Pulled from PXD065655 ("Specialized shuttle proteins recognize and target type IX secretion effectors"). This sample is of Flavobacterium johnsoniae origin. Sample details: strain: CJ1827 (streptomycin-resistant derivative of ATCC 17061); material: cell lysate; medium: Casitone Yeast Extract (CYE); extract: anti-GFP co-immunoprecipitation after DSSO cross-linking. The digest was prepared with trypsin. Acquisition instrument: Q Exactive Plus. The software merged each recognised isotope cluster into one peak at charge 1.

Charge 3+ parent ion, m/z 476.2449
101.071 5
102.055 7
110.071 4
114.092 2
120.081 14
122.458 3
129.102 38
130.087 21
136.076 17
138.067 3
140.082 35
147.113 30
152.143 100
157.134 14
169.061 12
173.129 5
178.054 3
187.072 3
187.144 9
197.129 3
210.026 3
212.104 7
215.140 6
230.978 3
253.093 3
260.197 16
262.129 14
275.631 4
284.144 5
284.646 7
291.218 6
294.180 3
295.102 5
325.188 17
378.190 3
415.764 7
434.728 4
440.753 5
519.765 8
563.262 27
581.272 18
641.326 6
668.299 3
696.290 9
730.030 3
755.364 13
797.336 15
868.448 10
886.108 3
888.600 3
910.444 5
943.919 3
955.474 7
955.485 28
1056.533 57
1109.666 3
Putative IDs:
1. EGAITSLNHDEIK [firm]
Mods: none | Formula: C60H99N17O23 | Monoisotopic mass: 1425.7100 Da | Mass error: +2.0 ppm | Bonds covered: 8 of 12 | From protein: Hypothetical lipoprotein (Fjoh_1393, A5FK44) | Residues: 78-90 | Organism: Flavobacterium johnsoniae | Neutral mass: 1425.713 Da | Residues whose order the peaks leave open: E1-G2, A3-I4, H9-E11
Ions assigned:
mz,ion
102.055,a1
110.071,H immonium
129.102,y1-18
130.087,y1-17
147.113,y1
169.061,b2-18
187.072,b2
260.197,y2
378.190,y6^2+
434.728,y7^2+
519.765,y9-18^2+
641.326,y5
755.364,y6
868.448,y7
955.485,y8
1056.533,y9